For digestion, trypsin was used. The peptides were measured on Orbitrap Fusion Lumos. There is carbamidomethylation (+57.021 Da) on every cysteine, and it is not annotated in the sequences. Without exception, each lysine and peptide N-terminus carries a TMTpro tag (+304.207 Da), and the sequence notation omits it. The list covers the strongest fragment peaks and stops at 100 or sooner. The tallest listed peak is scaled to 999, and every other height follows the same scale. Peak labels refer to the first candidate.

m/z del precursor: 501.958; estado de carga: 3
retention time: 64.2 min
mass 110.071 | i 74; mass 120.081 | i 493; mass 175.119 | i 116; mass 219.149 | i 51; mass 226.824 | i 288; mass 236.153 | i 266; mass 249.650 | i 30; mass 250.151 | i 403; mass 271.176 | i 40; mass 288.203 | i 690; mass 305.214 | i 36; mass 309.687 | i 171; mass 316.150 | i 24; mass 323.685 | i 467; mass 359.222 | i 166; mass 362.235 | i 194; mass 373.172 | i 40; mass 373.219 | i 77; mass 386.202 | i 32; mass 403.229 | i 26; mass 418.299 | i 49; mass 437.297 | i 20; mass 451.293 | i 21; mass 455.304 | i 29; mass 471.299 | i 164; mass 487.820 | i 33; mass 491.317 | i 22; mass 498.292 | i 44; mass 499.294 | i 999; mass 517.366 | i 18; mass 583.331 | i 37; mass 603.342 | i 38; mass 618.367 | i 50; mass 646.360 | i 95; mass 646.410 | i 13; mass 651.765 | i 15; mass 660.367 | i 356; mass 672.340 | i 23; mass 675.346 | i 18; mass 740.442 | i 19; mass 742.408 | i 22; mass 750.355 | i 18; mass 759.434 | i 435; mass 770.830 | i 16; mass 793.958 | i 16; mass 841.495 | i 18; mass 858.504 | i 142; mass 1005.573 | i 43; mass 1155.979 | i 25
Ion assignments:
  175.119 y1
  288.203 y2
  403.229 y3
  603.342 y5
  660.367 y6
  759.434 y7
  858.504 y8
  1005.573 y9
  362.235 b1
  499.294 b2
  250.151 b2^2
  646.360 b3
  323.685 b3^2
  373.219 b4^2
  271.176 y2-17
  386.202 y3-17
  742.408 y7-17
  471.299 a2
  618.367 a3
  316.150 internal SID
  373.172 internal GSID
  110.071 imm(H)
  120.081 imm(F)
  305.214 intact tag
Proposed sequence: GHFVVGSIDIR (very high, 99%)
PTMs: only the fixed ones
Elemental formula: C62[13C]7H111N17[15N]2O18
Monoisotopic mass: 1502.8530 Da
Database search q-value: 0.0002
Neutral mass: 1502.852 Da
Residues the ladder does not order: S7-I8